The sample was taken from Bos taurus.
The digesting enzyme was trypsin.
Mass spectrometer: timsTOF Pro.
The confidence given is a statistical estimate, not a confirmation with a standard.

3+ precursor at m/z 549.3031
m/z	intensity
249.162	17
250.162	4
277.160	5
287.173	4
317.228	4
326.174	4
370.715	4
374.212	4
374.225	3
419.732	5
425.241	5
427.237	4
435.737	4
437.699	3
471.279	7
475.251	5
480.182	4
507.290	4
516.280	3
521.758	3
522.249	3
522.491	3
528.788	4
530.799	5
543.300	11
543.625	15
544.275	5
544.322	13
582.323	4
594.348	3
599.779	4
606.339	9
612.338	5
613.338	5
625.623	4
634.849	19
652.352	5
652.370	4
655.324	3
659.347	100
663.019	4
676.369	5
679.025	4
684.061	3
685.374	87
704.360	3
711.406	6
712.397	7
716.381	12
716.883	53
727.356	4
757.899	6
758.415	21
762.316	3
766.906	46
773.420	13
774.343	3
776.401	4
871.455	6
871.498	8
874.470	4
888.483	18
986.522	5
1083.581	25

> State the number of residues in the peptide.
It has 15 residues.

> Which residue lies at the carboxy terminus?
Arginine (R)

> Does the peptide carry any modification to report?
Yep: deamidation on N10.

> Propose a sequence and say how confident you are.
LYTGKPDLVN[Deamidated]GLQAR
Certainty: 0.99
Alternative assignments: n/a

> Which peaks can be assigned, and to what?
249.162 -> a2+ | 287.173 -> int(TGK) | 374.212 -> y3+ | 425.241 -> int(PDLV) | 435.737 -> b8-H2O++ | 543.300 -> p-H2O+++ | 543.625 -> p-NH3+++ | 544.322 -> y5+ | 606.339 -> y11++ | 634.849 -> y12++ | 659.347 -> y6+ | 676.369 -> y13-H2O++ | 685.374 -> y13++ | 757.899 -> y14-H2O++ | 758.415 -> y7+ | 766.906 -> y14++ | 871.455 -> b8-NH3+ | 871.498 -> y8+ | 888.483 -> b8+ | 986.522 -> y9+ | 1083.581 -> y10+

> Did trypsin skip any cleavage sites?
The peptide contains none.